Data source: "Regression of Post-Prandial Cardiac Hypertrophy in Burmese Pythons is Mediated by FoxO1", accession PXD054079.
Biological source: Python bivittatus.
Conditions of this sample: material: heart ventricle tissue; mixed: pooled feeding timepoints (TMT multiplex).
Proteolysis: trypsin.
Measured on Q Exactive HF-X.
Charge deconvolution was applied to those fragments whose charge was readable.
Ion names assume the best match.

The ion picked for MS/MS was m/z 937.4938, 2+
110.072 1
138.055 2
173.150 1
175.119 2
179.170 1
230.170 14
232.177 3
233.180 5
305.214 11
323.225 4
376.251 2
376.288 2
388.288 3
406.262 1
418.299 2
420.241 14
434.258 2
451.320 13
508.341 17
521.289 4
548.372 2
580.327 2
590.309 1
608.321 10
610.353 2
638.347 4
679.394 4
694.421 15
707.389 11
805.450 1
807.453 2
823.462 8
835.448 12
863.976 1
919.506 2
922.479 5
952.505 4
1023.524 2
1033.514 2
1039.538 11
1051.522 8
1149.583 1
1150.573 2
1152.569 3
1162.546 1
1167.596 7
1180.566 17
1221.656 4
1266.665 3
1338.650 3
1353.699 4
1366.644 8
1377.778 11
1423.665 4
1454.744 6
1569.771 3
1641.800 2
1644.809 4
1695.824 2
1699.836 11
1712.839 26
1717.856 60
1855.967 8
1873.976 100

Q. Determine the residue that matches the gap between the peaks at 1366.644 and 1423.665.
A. The match is glycine (G): gap 57.021, residue mass 57.021.

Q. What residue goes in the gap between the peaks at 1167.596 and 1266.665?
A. The separation is 99.069, consistent with valine (V) at residue mass 99.068.

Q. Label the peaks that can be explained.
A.
ion	m/z
y(1) +K(tmtpro)	451.320
y(2) +G	508.341
y(3) +W	694.421
y(4) +E	823.462
y(5) +E	952.505
y(6) +S	1039.538
y(7) +Q	1167.596
y(8) +V	1266.665
y(9) +S	1353.699
y(10) +T	1454.744
b(1) +(tmtpro)-D	420.241
b(2) +T	521.289
b(3) +S	608.321
b(4) +V	707.389
b(5) +Q	835.448
b(6) +S	922.479
b(7) +E	1051.522
b(8) +E	1180.566
b(9) +W	1366.644
b(10) +G	1423.665
y(4)-H2O	805.450
y(7)-H2O	1149.583
y(7)-NH3	1150.573
b(3)-H2O	590.309
b(7)-H2O	1033.514
b(8)-H2O	1162.546
a(3)	580.327
a(4)	679.394
a(5)	807.453
a(7)	1023.524
a(8)	1152.569
a(9)	1338.650
precursor	1873.976
cleaved tag	305.214

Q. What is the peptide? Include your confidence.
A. (tmtpro)-DTSVQSEEWGK(tmtpro)
Confidence: 99%

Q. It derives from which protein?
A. Nuclear pore complex protein Nup133-like (LOC103052110, A0A9F2N420), residues 183 to 193.

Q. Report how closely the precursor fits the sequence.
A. With a calculated m/z of 937.4930, the error comes to +0.9 ppm.

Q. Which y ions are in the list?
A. y1, y2, y3, y4, y5, y6, y7, y8, y9 and y10.